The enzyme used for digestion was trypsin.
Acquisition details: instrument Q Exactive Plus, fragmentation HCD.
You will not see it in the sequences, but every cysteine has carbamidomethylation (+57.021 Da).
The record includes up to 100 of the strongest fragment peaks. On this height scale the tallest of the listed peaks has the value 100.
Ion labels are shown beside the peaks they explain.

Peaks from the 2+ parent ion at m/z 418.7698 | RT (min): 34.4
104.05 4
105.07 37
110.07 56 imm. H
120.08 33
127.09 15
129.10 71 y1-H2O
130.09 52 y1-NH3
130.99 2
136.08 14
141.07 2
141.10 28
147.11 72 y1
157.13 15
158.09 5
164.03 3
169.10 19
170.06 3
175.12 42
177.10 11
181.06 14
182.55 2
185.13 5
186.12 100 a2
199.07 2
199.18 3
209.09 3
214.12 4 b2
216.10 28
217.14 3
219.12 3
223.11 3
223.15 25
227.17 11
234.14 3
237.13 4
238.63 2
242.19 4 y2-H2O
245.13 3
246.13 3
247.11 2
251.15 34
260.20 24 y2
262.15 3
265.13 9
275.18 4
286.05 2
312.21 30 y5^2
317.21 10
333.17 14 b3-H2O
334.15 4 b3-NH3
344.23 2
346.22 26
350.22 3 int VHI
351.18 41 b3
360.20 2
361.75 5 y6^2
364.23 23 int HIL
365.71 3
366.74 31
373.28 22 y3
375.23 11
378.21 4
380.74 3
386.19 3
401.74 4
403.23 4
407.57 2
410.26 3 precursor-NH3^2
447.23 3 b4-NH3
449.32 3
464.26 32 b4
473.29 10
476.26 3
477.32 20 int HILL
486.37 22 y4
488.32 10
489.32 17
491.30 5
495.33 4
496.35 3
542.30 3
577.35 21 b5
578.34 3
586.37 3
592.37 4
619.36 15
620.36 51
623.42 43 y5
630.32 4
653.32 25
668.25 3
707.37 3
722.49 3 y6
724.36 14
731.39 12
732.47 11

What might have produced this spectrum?
NVHILLK
Certainty: 99%

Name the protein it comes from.
Laminin subunit alpha-3 (LAMA3, Q16787), residues 1943 to 1949.